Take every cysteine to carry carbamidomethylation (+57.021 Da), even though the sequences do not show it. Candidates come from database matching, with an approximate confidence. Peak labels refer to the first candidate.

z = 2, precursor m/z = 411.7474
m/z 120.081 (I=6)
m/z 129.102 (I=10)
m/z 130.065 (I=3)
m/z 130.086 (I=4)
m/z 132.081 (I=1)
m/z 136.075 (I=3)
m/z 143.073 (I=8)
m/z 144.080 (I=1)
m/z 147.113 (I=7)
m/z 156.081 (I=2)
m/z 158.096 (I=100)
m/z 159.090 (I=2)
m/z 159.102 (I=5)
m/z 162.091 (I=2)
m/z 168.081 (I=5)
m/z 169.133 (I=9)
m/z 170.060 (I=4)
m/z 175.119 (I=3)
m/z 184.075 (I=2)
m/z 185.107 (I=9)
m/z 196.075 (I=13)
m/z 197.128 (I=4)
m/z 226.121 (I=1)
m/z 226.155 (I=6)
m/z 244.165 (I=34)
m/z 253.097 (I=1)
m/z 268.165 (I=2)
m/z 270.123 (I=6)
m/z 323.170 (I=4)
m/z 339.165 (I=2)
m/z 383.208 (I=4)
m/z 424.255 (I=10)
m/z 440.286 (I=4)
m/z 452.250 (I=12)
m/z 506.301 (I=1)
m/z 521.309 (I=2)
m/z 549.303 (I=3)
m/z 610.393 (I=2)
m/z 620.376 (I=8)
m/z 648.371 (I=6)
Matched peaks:
m/z 129.102: y1-18
m/z 130.086: y1-17
m/z 147.113: y1
m/z 159.090: Imm-W
m/z 185.107: a1
m/z 226.155: y2-18
m/z 244.165: y2
m/z 268.165: internal-GIP
m/z 270.123: b2
m/z 383.208: b3
m/z 440.286: y4
m/z 610.393: y6
Top hit: (+26.02)-WGIPVPK
P(correct): 0.80

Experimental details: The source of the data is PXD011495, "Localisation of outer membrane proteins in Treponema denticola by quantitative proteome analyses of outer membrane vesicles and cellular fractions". Sample origin: Treponema denticola ATCC 35405. Sample conditions: strain: ATCC 35405. Proteolysis: trypsin. Recorded on Q Exactive.